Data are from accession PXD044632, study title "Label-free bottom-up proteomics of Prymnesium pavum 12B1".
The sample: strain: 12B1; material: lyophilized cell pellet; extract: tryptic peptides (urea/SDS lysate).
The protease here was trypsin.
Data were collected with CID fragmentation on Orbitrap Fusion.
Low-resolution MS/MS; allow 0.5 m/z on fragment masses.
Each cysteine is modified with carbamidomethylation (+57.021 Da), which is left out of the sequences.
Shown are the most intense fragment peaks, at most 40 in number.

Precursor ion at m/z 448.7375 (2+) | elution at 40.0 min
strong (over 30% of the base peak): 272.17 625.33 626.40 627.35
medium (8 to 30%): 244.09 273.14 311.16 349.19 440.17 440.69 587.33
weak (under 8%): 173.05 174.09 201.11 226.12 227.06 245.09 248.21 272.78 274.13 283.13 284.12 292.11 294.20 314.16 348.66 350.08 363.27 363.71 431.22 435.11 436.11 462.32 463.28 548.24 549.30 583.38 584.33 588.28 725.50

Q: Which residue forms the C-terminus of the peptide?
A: K, lysine.

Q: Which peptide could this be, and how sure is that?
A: DGVYLTTK (confidence 0.99)

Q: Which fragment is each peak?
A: 173.05 [b2+] | 244.09 [a3+] | 248.21 [y2+] | 272.17 [b3+] | 349.19 [y3+] | 435.11 [b4+] | 440.69 [precursor-NH3++] | 462.32 [y4+] | 548.24 [b5+] | 625.33 [y5+]

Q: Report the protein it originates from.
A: PBP domain-containing protein (AB1Y20_002553, A0AB34J9D1), residues 245 to 252.